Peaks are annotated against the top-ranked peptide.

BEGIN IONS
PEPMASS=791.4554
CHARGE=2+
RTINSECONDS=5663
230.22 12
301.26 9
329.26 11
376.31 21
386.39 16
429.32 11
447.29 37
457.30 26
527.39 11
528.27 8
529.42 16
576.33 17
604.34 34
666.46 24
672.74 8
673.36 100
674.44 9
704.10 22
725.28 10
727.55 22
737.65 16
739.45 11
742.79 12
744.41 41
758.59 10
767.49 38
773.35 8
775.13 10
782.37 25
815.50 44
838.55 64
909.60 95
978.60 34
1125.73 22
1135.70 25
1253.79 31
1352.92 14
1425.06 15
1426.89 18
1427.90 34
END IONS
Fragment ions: 376.31 -> y(1) +K(+229.16), 447.29 -> y(2) +A, 576.33 -> y(3) +E, 673.36 -> y(4) +P, 744.41 -> y(5) +A, 815.50 -> y(6) +A, 978.60 -> y(7) +Y, 1125.73 -> y(8) +F, 1253.79 -> y(10) +GA, 329.26 -> b(1) +(+229.16)-V, 386.39 -> b(2) +G, 457.30 -> b(3) +A, 604.34 -> b(4) +F, 767.49 -> b(5) +Y, 838.55 -> b(6) +A, 909.60 -> b(7) +A, 1135.70 -> b(9) +PE, 727.55 -> y(5)-NH3, 301.26 -> a(1), 739.45 -> a(5), 429.32 -> a(3) or y(2)-H2O, 782.37 -> parent-H2O++, 674.44 -> y(4) 13C
Rank 1: (+229.16)-VGAFYAAPEAK(+229.16) (0.99)
Molecular formula: C69[13C]8H118N14[15N]2O19 | Matched intensity: 75% | Bond coverage: 10 of 10 | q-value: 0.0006 | Protein's organism: Paratrimastix pyriformis | Observed mass: 1580.896 Da | Termini: one end was not made by the enzyme

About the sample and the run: The sample material stems from Paratrimastix pyriformis. The sample: material: cells; tmt channels: differential centrifugation subcellular fractions (LOPIT). Proteins were subjected to digestion with trypsin. Instrument: Orbitrap Fusion; fragmentation: CID. Fragments were measured at unit resolution, so match them within 0.5 m/z.